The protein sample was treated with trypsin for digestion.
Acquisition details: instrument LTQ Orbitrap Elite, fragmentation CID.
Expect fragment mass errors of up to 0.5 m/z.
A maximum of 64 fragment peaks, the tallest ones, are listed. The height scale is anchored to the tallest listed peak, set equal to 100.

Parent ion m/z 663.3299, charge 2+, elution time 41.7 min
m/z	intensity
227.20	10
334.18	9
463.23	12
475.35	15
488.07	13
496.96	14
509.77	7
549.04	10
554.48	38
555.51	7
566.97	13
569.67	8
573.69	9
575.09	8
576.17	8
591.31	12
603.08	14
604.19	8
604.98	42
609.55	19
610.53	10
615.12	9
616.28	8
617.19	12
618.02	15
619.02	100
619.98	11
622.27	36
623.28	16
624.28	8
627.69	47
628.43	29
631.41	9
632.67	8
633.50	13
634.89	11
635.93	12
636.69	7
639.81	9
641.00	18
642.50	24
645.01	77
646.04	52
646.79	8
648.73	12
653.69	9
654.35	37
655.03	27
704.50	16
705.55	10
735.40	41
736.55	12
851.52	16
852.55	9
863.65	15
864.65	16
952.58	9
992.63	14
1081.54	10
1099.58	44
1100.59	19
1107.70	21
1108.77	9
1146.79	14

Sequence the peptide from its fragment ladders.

The precursor ion (m/z 663.3299, charge 2+) has a neutral mass of 1324.645 Da.

With water plus a proton (19.018) as the starting point, the y ladder from the C-terminus reads:
y2 227.20: +208.18 = a gap, perhaps A + H
y4 475.35: +248.15 = a gap, perhaps F + T, or M(+15.99) + T
y5 622.27: +146.92 = F
y6 735.40: +113.13 = L/I
y7 863.65: +128.25 = K/Q
y8 992.63: +128.98 = E
y9 1107.70: +115.07 = D
Interval from the last y ion to the full peptide (MH+): 217.95 = a gap, perhaps A + F, or A + M(+15.99), or M + S

b series | from N-terminus | start H+ (1.007):
b? 334.18: +333.17 = a gap, perhaps F + W, or M(+15.99) + W
b? 463.23: +129.05 = E
b? 591.31: +128.08 = K/Q
b? 704.50: +113.19 = L/I
b? 851.52: +147.02 = F
b? 952.58: +101.06 = T
b? 1099.58: +147.00 = F
(MH+ - H2O) less the final b ion: 208.06 = a gap, perhaps A + H

That gives [gap 217.95]DE(K/Q)LFTF[gap 208.18]; these steps do not settle the rest. L = Leu or Ile.

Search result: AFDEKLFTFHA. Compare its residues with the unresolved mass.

217.95 = AF (calculated 218.106)
208.18 = HA (calculated 208.096)
Whole peptide: calculated 1324.645 Da, measured 1324.645.

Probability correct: 99%
Identified fragments:
ion	m/z
y2	227.20
b3	334.18
b4	463.23
y4	475.35
y8^2	496.96
y9^2	554.48
b5	591.31
b10^2 or y10-H2O^2	619.02
y5	622.27
y5+i	623.28
y10^2	627.69
prec-H2O^2	654.35
b6	704.50
y6	735.40
y6+i	736.55
b7	851.52
b7+i	852.55
y7	863.65
b8	952.58
y8	992.63
b9-H2O	1081.54
b9	1099.58
b9+i	1100.59
y9	1107.70
y9+i	1108.77